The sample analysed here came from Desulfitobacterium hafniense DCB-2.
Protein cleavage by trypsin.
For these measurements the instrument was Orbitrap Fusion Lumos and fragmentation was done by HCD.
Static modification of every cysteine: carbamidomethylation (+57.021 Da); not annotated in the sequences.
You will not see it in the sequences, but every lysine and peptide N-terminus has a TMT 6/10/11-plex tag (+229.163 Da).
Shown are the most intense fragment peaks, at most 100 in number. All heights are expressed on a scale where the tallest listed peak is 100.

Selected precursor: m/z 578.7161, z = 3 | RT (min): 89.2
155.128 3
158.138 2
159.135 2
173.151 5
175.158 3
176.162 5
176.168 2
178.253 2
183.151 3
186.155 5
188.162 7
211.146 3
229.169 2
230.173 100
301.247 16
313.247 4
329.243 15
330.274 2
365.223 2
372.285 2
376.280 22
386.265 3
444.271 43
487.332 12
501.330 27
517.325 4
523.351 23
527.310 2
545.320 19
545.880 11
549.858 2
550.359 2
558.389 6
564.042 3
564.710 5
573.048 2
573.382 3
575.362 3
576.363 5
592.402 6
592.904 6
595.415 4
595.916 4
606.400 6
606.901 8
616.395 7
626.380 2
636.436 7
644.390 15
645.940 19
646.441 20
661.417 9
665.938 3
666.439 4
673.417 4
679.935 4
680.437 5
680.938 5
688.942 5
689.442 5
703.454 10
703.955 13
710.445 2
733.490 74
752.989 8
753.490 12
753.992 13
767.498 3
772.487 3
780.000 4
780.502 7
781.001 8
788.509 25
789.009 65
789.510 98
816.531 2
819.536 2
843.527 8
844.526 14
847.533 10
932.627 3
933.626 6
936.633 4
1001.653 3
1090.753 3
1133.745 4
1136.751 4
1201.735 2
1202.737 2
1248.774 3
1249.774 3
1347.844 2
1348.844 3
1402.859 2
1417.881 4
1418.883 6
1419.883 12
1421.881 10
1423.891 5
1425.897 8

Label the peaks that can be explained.
ion	m/z
cleaved tag	230.173
a1+	301.247
b1+	329.243
y1+	376.280
b2+	444.271
b5++	501.330
a3+	517.325
y2+	523.351
b3-H2O+	527.310
b3+	545.320
y5++	545.880
b6++	549.858
b6++ isotope	550.359
int TVK	558.389
y6++	595.415
y6++ isotope	595.916
b7++	606.400
b7++ isotope	606.901
a4+	616.395
b4-H2O+	626.380
y3+	636.436
b4+	644.390
y7++	645.940
y7++ isotope	646.441
int DTVK	673.417
b8++	679.935
b8++ isotope	680.437
b8++ 2nd isotope	680.938
y8++	703.454
y8++ isotope	703.955
y4+	733.490
b5+	1001.653
y5+	1090.753

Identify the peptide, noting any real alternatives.
- VDTVKPLFK [almost certain]

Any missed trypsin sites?
There are none.

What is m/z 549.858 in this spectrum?
m/z 549.858 corresponds to b6++, i.e. the first 6 residues (VDTVKP), charge 2+.

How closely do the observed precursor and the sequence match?
Against the calculated m/z of 578.7093, the error is +11.8 ppm.